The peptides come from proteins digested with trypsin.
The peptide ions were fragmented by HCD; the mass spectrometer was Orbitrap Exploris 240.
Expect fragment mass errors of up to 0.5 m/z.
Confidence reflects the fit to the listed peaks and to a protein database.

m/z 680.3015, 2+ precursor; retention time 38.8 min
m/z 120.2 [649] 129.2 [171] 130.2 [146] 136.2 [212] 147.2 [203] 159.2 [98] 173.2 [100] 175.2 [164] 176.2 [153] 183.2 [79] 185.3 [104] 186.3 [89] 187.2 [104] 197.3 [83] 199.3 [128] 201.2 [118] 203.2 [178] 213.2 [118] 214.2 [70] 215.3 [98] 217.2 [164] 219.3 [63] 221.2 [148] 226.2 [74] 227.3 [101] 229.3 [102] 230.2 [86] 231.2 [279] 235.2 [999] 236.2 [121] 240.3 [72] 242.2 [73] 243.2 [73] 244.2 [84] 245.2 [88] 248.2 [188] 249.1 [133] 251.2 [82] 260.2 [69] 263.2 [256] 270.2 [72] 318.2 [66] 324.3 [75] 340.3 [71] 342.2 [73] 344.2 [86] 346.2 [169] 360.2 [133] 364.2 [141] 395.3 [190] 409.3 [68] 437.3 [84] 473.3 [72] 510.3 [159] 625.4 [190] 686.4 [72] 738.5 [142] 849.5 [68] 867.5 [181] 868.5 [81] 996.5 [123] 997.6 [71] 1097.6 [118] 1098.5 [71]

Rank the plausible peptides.
DFTEEIDDFTK
Conf.: confident, 99%

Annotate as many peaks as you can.
imm(F) (120.2), y1-18 (129.2), y1 (147.2), y2-17 (231.2), a2 (235.2), b2-18 (245.2), y2 (248.2), b2 (263.2), b3-18 (346.2), b3 (364.2), y3 (395.3), y4 (510.3), y5 (625.4), y6 (738.5), y7-18 (849.5), y7 (867.5), y7 M+1 (868.5), y8 (996.5), y8 M+1 (997.6), y9 (1097.6), y9 M+1 (1098.5)

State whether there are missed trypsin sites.
None were missed.

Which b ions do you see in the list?
b2 and b3.

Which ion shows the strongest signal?
The ion at m/z 235.2 is a2, corresponding to the first 2 residues (DF), charge 1+, minus CO.